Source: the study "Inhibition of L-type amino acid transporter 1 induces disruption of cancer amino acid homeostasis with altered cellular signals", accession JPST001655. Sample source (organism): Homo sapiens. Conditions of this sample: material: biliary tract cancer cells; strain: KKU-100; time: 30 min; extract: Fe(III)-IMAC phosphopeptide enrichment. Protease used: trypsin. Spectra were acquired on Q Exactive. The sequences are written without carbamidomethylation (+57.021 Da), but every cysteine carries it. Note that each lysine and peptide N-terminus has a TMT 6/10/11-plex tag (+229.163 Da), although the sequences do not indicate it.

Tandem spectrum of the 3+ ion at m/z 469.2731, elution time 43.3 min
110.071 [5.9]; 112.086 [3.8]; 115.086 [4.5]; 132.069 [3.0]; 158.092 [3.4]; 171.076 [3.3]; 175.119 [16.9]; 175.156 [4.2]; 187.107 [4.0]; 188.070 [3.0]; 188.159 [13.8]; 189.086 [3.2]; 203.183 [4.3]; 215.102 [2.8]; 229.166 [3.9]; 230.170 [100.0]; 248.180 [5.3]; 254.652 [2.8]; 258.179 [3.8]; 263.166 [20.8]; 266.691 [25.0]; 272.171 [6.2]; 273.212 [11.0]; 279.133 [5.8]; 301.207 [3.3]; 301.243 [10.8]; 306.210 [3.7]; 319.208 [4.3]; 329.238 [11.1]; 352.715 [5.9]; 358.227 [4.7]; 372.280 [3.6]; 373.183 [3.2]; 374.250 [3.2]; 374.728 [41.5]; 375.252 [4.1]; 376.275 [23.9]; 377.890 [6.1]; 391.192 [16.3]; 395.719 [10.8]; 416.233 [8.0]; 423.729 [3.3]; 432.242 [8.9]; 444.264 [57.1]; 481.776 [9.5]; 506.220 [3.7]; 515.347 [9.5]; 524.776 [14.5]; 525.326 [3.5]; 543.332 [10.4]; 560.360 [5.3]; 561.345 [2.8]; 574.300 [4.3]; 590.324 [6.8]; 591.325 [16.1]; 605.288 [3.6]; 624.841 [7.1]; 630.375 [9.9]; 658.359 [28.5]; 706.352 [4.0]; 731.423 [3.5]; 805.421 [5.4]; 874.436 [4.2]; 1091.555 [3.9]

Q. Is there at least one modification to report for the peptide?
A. Yes, namely deamidation on N4.

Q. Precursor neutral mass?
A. 1404.797 Da, found by subtracting 1.00728 from the m/z and multiplying the difference by 3.

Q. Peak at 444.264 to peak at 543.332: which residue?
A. The spacing comes out at 99.068. That corresponds to valine (V), residue mass 99.068.

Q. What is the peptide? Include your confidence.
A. VDVN(+0.98)TDRK (confidence 99%)

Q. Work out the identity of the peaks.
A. 112.09 is Imm-R-17, 187.11 is DV-28 internal, 215.10 is DV internal, 230.17 is intact tag, 258.18 is y2-17^2, 266.69 is y2^2, 301.24 is a1, 329.24 is b1, 373.18 is TDR internal, 374.73 is y4^2, 376.28 is y1, 423.73 is y5-17^2, 432.24 is y5^2, 444.26 is b2, 481.78 is y6^2, 525.33 is b3-18, 543.33 is b3, 630.38 is y3-17, 658.36 is b4, 731.42 is y4-17, 874.44 is b6

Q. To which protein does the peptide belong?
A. 45 kDa calcium-binding protein (SDF4, Q9BRK5), residues 110 to 117.